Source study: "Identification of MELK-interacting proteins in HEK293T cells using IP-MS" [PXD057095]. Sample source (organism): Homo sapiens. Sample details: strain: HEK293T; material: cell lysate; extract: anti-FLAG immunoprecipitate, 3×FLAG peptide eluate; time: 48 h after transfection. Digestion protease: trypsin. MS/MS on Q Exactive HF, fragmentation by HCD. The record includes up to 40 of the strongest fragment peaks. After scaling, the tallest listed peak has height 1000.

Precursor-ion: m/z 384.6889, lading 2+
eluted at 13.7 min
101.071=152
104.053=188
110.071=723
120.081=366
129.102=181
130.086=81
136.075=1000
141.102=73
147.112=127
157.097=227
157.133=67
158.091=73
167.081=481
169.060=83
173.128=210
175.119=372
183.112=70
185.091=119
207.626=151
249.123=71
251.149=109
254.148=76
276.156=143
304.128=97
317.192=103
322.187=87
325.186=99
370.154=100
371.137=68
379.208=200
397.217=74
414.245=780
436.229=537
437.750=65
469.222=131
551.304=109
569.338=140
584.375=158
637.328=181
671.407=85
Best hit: MGAQFSK
Est. probability: 0.90
Could also be: none close
Mass error: -0.5 ppm
Matched intensity: 18%
Cleavages seen: 2 of 6
Protein match: Myristoylated alanine-rich C-kinase substrate (MARCKS, P29966)
Order not fixed by the main ion series: G2-S6
Fragment assignments:
m/z 101.071: imm. Q
m/z 104.053: imm. M
m/z 120.081: imm. F
m/z 129.102: y1-H2O
m/z 130.086: y1-NH3
m/z 147.112: y1
m/z 370.154: b4-H2O
m/z 371.137: b4-NH3
m/z 637.328: y6